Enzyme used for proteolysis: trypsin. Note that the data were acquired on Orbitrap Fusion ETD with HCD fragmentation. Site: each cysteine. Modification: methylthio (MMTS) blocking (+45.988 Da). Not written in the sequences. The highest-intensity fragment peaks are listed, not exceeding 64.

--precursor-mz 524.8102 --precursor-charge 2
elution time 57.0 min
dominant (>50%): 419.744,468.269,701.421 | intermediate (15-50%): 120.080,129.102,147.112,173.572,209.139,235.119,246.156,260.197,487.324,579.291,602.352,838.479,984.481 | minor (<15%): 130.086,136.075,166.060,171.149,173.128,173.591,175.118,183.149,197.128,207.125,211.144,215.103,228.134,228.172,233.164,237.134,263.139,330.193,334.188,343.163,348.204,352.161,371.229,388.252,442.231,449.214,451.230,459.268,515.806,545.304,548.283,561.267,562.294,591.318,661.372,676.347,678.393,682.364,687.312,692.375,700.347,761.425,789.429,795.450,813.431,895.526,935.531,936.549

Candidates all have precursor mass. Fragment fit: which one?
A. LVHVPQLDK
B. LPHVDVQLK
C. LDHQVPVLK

B, LPHVDVQLK.

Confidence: 0.99
Annotation: y1 at 147.112 | y2 at 260.197 | y3 at 388.252 | y4 at 487.324 | y5 at 602.352 | y6 at 701.421 | y7 at 838.479 | y7++ at 419.744 | y8 at 935.531 | y8++ at 468.269 | b2 at 211.144 | b3 at 348.204 | b5 at 562.294 | b6 at 661.372 | b7 at 789.429 | y1-H2O at 129.102 | y1-NH3 at 130.086 | y3-NH3 at 371.229 | y8-H2O++ at 459.268 | b3-H2O at 330.193 | a2 at 183.149 | a7 at 761.425 | precursor-H2O++ at 515.806 | int PH-CO at 207.125 | int HV-CO at 209.139 | int VD at 215.103 | int VQ at 228.134 | int PH at 235.119 | int HV at 237.134 | int PHV at 334.188 | int DVQ at 343.163 | int HVD at 352.161 | int VDVQ at 442.231 | int PHVD at 449.214 | int HVDV at 451.230 | int PHVDV at 548.283